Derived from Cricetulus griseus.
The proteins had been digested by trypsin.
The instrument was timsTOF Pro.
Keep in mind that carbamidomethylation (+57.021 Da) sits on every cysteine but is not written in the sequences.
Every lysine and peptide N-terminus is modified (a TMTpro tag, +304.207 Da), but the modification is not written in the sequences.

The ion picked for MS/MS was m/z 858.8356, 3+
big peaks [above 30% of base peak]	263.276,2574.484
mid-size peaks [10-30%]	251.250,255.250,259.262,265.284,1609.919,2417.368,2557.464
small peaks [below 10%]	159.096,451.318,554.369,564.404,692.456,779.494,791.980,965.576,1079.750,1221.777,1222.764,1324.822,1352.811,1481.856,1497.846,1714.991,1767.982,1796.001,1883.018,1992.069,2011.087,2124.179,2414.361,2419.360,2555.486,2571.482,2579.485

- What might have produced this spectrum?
  KGISLNMEQWSQLK
Assignment confidence: 99%

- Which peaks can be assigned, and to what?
  precursor at 2574.484; b9 at 1609.919; b8 at 1481.856; b10 at 1796.001; b7 at 1352.811; y4 at 779.494; b12 at 2011.087; b13 at 2124.179; y1 at 451.318; b6 at 1221.777; y3 at 692.456; b11 at 1883.018; y2 at 564.404; y5 at 965.576; b5++ at 554.369; a7 at 1324.822

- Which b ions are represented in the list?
  b5, b6, b7, b8, b9, b10, b11, b12 and b13.

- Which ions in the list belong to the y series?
  y1, y2, y3, y4 and y5.

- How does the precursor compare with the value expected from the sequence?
  The calculated m/z comes out at 858.8346, for an error of +1.1 ppm.

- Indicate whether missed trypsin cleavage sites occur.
  1; cleavage was missed after K1.